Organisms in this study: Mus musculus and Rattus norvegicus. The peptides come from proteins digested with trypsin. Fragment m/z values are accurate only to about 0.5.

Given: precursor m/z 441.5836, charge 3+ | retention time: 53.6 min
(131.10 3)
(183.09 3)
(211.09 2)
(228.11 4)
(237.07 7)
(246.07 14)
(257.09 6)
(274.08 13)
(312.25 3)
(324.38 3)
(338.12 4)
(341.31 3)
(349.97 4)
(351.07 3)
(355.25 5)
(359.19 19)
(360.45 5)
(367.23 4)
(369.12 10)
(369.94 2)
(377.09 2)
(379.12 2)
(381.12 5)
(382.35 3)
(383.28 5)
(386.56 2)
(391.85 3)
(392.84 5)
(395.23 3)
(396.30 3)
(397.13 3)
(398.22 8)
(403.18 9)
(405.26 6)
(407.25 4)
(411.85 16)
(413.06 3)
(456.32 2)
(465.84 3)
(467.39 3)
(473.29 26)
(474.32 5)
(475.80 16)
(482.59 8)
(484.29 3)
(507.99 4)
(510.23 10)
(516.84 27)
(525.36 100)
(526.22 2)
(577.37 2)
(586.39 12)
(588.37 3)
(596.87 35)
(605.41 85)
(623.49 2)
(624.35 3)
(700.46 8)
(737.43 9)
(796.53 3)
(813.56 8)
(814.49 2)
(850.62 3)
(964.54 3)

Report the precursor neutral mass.
By the relation M = (m/z − 1.00728) × 3, M is 1321.729 Da.

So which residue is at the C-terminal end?
Arginine [R].

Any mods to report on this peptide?
Yes. Modification entry: carbamidomethylation on C2.

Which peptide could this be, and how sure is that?
- LC[Carbamidomethyl]VHLNLNLAR (99%)

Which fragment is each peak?
525.36  y9(2+)
605.41  y10(2+)
473.29  y4
359.19  y3
475.80  y8(2+)
246.07  y2
274.08  b2
586.39  y5
510.23  b4
369.12  b6(2+)
737.43  b6
700.46  y6
813.56  y7
474.32  y4 iso1
407.25  y7(2+)
312.25  b5(2+)
964.54  b8
814.49  y7 iso1